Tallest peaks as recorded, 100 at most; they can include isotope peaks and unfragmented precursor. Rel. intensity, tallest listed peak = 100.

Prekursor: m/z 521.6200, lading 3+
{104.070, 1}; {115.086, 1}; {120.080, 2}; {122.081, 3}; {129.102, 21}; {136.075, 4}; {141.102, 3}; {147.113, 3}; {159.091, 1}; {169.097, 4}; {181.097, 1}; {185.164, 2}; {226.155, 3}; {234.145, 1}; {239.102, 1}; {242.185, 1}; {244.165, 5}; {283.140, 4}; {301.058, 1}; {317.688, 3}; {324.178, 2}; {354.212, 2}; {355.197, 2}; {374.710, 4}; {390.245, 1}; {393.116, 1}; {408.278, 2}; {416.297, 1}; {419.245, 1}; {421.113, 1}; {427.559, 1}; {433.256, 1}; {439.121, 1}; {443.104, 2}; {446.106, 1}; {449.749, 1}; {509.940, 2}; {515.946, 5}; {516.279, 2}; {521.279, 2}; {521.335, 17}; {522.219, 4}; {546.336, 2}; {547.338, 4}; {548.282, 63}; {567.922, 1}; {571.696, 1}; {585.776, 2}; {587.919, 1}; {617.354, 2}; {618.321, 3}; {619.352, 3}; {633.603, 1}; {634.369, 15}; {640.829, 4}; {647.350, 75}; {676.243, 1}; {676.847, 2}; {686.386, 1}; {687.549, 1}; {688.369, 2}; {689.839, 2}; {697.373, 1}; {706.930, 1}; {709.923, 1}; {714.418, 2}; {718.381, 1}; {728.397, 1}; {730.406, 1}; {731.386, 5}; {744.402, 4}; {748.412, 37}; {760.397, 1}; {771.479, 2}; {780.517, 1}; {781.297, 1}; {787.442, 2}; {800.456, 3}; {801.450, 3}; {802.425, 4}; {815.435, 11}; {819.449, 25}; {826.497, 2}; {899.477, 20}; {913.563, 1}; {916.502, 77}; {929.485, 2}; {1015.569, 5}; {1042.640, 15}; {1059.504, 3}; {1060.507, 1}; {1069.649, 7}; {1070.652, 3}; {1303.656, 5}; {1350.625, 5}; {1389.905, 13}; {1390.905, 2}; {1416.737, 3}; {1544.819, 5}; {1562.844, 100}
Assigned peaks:
- y1 +K, 147.11
- y3 +RL, 416.30
- y4 +M, 547.34
- y5 +S, 634.37
- y5^2+, 317.69
- y6 +N, 748.41
- y6^2+, 374.71
- y7 +A, 819.45
- y8 +P, 916.50
- y9 +V, 1015.57
- b3 +RLY, 433.26
- b4 +D, 548.28
- b5 +V, 647.35
- b5^2+, 324.18
- b6 +P, 744.40
- b7 +A, 815.44
- b8 +N, 929.49
- b11 +SMR, 1303.66
- b12 +L, 1416.74
- y1-18, 129.10
- y2-18, 242.19
- y6-18, 730.41
- y6-17, 731.39
- y7-17, 802.43
- y8-17, 899.48
- y8-18^2+, 449.75
- a5, 619.35
- a7, 787.44
- precursor-17^3+, 515.95
- precursor, 1562.84
- int(PA-28), 141.10
- int(PA), 169.10
- int(PAN), 283.14
- imm. Y, 136.08
- precursor-17^3+ isotope, 516.28
ID: RLYDVPANSMRLK, probability 0.99
Modifications: none; Calculated mass: 1561.8399 Da; Precursor mass error: -1.1 ppm; Intensity explained: 76%; Protein match: Mitotic checkpoint protein BUB3 (BUB3, O43684); Residues: 40-52; Species: Homo sapiens

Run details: Sample origin: Homo sapiens. The samples were not digested with a protease. Run on Orbitrap Fusion Lumos.